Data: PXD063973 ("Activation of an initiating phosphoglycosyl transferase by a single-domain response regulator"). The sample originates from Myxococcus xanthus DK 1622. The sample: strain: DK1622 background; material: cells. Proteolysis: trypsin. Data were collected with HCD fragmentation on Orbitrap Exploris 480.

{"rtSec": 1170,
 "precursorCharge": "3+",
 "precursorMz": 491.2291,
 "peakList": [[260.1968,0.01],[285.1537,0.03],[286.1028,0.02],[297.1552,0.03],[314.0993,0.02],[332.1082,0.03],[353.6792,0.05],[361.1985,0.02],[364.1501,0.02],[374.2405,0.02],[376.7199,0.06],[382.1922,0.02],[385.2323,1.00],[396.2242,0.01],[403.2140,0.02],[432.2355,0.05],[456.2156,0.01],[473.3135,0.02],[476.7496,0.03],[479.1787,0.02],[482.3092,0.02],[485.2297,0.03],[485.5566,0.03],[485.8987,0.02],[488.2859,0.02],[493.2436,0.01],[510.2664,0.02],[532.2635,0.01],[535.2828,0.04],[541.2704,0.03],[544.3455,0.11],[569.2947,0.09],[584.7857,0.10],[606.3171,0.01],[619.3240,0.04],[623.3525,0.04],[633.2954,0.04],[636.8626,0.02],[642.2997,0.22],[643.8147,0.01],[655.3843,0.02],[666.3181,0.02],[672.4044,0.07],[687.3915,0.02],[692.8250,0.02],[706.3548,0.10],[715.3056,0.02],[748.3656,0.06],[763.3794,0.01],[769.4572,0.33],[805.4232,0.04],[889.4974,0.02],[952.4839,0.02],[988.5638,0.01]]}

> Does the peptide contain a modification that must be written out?
No, nothing to report.

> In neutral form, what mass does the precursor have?
Mass (neutral) 1470.665 Da, computed as (m/z − 1.00728) × 3.

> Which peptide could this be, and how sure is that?
1) STDSEFVHHAWR (99%)

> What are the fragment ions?
| m/z | ion |
|---|---|
| 642.2997 | y10^2 |
| 584.7857 | y9^2 |
| 706.3548 | y5 |
| 569.2947 | y4 |
| 432.2355 | y3 |
| 353.6792 | y5^2 |
| 633.2954 | y10-18^2 |
| 805.4232 | y6 |
| 476.7496 | y7^2 |
| 485.5566 | parent-17^3 |
| 285.1537 | y4^2 |
| 485.2297 | parent-18^3 |
| 541.2704 | y8^2 |
| 332.1082 | int DSE |
| 361.1985 | y2 |
| 286.1028 | b3-18 |
| 314.0993 | int DSE-18 |
| 403.2140 | y6^2 |
| 364.1501 | int SEF |
| 692.8250 | y11^2 |
| 952.4839 | y7 |
| 479.1787 | int DSEF |
| 532.2635 | y8-18^2 |

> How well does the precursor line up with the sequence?
The calculated m/z equals 491.2286; accordingly, the error equals +1.0 ppm.